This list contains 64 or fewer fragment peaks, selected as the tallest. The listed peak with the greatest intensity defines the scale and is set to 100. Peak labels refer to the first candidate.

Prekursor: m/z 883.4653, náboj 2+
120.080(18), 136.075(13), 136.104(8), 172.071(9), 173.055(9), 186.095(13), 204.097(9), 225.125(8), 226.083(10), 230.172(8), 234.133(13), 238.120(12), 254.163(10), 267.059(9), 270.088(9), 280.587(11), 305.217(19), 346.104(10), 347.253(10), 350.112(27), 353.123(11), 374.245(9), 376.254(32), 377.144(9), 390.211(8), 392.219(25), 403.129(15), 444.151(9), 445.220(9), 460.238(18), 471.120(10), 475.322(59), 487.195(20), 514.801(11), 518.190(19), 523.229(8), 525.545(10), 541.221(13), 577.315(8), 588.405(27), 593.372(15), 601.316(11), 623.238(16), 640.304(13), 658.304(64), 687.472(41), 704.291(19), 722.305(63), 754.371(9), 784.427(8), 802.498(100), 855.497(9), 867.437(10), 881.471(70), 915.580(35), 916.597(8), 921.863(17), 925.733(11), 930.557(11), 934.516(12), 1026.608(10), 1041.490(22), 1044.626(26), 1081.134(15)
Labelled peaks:
mz,ion
305.217,cleaved tag
376.254,b1
475.322,b2
518.190,int P(ox)GTMD
588.405,b3
687.472,b4
704.291,y7-H2O
722.305,y7
802.498,b5
915.580,b6
1026.608,b7-H2O
1044.626,b7
Proposed sequence: (tmtpro)-AVLVDLEP(ox)GTMDSV (moderate) / (tmtpro)-AVLVDLEPGTM(ox)DSV (very weak)
The doubt is over which residue is modified.
Measured neutral mass: 1764.916 Da

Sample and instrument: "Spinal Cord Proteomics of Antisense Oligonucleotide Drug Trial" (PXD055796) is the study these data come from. The sample under study is from Homo sapiens. Cleaved with trypsin. Recorded with HCD fragmentation (instrument: Orbitrap Astral).